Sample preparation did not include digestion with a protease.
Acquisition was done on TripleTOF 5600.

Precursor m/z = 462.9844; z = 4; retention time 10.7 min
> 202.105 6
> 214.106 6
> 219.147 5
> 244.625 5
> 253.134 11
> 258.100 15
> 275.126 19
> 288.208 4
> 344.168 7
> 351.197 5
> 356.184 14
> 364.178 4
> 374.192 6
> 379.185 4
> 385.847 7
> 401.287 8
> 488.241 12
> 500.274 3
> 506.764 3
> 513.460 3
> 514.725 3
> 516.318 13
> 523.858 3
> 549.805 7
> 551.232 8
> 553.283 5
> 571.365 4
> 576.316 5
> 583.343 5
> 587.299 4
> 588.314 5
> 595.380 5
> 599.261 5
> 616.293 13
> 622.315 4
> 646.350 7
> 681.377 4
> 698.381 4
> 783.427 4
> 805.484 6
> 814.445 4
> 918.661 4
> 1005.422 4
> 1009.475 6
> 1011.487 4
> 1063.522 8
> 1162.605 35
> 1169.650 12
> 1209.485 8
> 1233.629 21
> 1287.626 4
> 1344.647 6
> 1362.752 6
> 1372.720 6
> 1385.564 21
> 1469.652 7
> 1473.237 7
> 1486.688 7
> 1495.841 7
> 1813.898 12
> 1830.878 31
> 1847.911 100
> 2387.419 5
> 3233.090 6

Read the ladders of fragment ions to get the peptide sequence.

Precursor neutral mass is 1847.908 Da (m/z 462.9844, charge state 4+).

y ions read from the C-terminal end; the starting point is water plus a proton (19.018):
y2 288.208: +269.190 = perhaps L/I + R (order unknown)
y3 401.287: +113.079 = L/I
y4 516.318: +115.031 = D
y? 1063.522: +547.204 = a stretch of undetermined residues
y? 1162.605: +99.083 = V
y? 1233.629: +71.024 = A
From the final y ion to the whole peptide (MH+): 615.29 = a stretch of undetermined residues

From a start of one proton (1.007), the b ions read from the N-terminal end:
b2 275.126: +274.119 = maybe H + H
b3 374.192: +99.066 = V
b4 488.241: +114.049 = N
b5 616.293: +128.052 = Q

Partial sequence: [274.119]VNQAV[547.204]DL[269.190]. L stands for leucine or isoleucine, which have the same mass.

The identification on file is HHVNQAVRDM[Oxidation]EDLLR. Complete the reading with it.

274.119 Da is HH, whose residues add up to 274.118.
547.204 Da is RDM[Oxidation]E, whose residues add up to 547.206.
269.190 Da is LR, whose residues add up to 269.185.
Calculated mass 1847.906 Da; observed 1847.908 Da.

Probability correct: 0.99
Fragment assignments:
| m/z | ion |
|---|---|
| 244.625 | b4 2+ |
| 275.126 | b2 |
| 288.208 | y2 |
| 344.168 | b6 2+ |
| 356.184 | b3-H2O |
| 374.192 | b3 |
| 401.287 | y3 |
| 488.241 | b4 |
| 516.318 | y4 |
| 599.261 | b5-NH3 |
| 616.293 | b5 |
| 1063.522 | y8 |
| 1162.605 | y9 |
| 1233.629 | y10 |
| 1344.647 | y11-NH3 |